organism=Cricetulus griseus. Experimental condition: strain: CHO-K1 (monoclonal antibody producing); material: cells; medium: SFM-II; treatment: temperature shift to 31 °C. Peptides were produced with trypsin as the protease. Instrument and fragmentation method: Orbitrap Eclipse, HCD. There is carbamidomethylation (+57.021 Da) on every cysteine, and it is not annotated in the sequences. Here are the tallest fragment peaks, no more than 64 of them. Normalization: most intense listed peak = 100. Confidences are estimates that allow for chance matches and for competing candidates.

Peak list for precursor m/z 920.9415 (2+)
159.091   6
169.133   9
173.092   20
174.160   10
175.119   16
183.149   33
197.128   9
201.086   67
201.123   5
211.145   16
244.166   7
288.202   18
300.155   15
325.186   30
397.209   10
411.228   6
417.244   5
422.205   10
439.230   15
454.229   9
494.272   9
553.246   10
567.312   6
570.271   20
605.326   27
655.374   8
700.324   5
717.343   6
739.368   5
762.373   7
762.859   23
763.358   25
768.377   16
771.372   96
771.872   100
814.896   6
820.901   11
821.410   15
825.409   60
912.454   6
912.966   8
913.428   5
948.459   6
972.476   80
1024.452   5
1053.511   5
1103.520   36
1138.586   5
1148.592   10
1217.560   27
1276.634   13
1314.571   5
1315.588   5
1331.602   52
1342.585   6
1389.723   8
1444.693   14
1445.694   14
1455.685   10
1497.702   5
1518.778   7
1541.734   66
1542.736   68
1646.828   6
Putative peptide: AEVPLNNMFGYSTELR
How sure: 0.99
Modifications: none
Monoisotopic mass: 1839.8825 Da
Precursor error: -7.6 ppm
Bonds covered: 12 of 15
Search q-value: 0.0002
From protein: Elongation factor G, mitochondrial (Gfm1, G3I518)
Species: Cricetulus griseus
Precursor neutral mass: 1839.868 Da
Termini: one end was not made by the enzyme
Labelled peaks: {"VP-CO internal": 169.133, "a2": 173.092, "y1": 175.119, "PL-CO internal": 183.149, "VP internal": 197.128, "b2": 201.086, "PL internal": 211.145, "y2": 288.202, "b3": 300.155, "PLN internal": 325.186, "b4": 397.209, "y3": 417.244, "PLNN internal": 439.230, "PLNNM internal": 570.271, "y5": 605.326, "y13-H2O^2": 762.373, "y13-NH3^2": 762.859, "y13-NH3^2 isotope": 763.358, "y13^2": 771.372, "y13^2 isotope": 771.872, "y14^2": 820.901, "y14^2 isotope": 821.410, "y7": 825.409, "y8": 972.476, "y9": 1103.520, "y10": 1217.560, "y11-NH3": 1314.571, "y11": 1331.602, "y12": 1444.693, "y12 isotope": 1445.694, "y13": 1541.734, "y13 isotope": 1542.736}